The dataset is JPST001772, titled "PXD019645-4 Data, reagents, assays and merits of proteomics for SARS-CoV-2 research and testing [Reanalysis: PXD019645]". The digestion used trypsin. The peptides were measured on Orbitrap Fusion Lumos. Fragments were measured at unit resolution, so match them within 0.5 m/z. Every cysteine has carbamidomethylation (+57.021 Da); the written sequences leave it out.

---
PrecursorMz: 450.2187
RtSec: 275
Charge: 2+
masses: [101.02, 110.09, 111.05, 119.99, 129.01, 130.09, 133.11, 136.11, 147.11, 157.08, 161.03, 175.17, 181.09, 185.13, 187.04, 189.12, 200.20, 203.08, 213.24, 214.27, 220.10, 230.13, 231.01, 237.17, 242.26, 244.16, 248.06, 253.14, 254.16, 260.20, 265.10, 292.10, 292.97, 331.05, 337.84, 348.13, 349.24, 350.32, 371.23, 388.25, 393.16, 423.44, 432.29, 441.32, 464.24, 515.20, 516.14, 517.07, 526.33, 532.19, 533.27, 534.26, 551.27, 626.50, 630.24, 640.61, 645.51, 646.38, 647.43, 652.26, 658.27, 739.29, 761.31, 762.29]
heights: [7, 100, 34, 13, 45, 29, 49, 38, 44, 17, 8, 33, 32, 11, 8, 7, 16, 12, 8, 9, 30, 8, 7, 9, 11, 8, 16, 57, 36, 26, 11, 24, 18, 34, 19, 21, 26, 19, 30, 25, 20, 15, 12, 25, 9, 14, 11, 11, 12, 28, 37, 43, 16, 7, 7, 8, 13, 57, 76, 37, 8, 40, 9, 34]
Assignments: y1 +K (147.11); y2 +I (260.20); y3 +Q (388.25); y4 +Y (551.27); y5 +T (652.26); y6 +S (739.29); b2 +CS (248.06); b3 +T (349.24); y1-H2O (129.01); y2-H2O (242.26); y3-NH3 (371.23); b2-H2O (230.13); b3-H2O (331.05); a1 (133.11); a2 (220.10); p-H2O++ (441.32); immonium Y (136.11)
Putative IDs:
1) CSTYQIK, probability 0.99
Calculated monoisotopic mass: 898.4219 Da; Matched intensity: 33%; Cleavages seen: 6 of 6; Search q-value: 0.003; Precursor neutral mass: 898.423 Da; Residues whose order the peaks leave open: none